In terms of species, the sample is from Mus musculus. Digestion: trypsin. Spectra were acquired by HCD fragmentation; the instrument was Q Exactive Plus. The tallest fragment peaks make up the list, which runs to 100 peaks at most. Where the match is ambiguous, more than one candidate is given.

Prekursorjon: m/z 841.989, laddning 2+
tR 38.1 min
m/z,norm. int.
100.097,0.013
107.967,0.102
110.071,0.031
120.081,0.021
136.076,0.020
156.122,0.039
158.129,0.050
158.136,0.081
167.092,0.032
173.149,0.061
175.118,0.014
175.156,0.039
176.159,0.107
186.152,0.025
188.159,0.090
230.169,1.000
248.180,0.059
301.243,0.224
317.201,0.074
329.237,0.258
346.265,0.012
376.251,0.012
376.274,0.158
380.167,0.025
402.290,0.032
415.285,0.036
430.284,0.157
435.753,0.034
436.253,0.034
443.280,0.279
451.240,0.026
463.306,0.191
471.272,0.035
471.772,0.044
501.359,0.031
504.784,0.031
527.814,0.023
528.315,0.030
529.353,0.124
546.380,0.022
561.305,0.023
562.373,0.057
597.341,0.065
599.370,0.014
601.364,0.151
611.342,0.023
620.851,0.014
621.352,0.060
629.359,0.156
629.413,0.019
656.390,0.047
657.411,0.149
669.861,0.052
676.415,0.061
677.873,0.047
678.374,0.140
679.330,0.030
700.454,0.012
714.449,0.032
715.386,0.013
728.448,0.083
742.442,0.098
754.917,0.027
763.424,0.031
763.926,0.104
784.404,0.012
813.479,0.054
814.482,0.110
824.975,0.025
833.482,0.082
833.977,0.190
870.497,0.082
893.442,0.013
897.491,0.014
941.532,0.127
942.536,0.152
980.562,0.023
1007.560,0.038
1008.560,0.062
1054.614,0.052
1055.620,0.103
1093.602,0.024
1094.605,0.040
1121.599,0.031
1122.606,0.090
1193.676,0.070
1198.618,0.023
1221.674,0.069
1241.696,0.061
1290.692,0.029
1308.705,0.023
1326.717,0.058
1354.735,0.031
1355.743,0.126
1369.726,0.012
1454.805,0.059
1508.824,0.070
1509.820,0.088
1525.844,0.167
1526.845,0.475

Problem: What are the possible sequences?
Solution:
1) [TMT6plex]-VNWLAH[Carbamidomethyl]NVSK[TMT6plex] - highly likely, 90%

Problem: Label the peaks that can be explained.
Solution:
230.169: whole tag
443.280: b2
329.237: b1
301.243: a1
463.306: y2
376.274: y1
629.359: b3
601.364: a3
941.532: y6
742.442: b4
870.497: y5
833.482: parent-NH3²⁺
676.415: y4
562.373: y3
813.479: b5
1054.614: y7
677.873: y9²⁺
1007.560: b6
415.285: a2
471.272: y6²⁺
436.253: y5²⁺ 13C
435.753: y5²⁺
714.449: a4
1354.735: y9
110.071: imm. H
1121.599: b7
528.315: y7²⁺ 13C
380.167: int. AH[Carbamidomethyl]N
1093.602: a7
527.814: y7²⁺
561.305: b7²⁺
611.342: b3-H2O
620.851: y8²⁺

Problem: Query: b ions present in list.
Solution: b1, b2, b3, b4, b5, b6 and b7.